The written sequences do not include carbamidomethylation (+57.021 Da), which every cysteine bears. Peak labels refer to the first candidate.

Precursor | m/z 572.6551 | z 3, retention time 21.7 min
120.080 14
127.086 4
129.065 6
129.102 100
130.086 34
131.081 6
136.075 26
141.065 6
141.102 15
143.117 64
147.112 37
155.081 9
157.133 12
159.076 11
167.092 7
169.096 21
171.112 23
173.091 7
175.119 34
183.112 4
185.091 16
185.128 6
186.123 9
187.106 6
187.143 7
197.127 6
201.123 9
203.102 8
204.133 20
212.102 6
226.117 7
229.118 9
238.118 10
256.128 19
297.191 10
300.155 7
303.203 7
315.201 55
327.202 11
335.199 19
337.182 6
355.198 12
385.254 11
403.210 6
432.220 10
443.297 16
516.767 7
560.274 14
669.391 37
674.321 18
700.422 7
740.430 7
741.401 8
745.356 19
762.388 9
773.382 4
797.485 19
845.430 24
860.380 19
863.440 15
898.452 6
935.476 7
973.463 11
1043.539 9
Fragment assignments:
147.112  y1 +K
315.201  y3 +PA
669.391  y7
335.199  y7^2
740.430  y8 +A
762.388  b8
863.440  b9 +T
432.220  b9^2
129.102  y1-18
130.086  y1-17
201.123  y2-17
297.191  y3-18
674.321  b7-17
337.182  b7-18^2
745.356  b8-17
845.430  b9-18
741.401  b16-17^2
303.203  a3
238.118  APS-18 internal
256.128  APS internal
355.198  PSAV internal
Matches:
* KTTATTSATLAPSAVPAK: 90%
PTMs: none | Monoisotopic mass: 1714.9465 Da | Precursor error: -1.8 ppm | Backbone bonds with an ion: 6 of 17 | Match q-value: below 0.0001 | Protein match: Uncharacterized protein (PTTT1_LOCUS15078, A0A8J9T0A1) | Residues: 16-33 | Precursor neutral mass: 1714.943 Da

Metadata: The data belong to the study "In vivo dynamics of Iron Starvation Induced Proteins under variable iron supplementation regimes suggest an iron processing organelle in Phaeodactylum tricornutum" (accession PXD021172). The sample was obtained from Phaeodactylum tricornutum. Recorded for this sample: material: cells. The peptides result from digestion with trypsin. MS/MS acquired on Q Exactive Plus.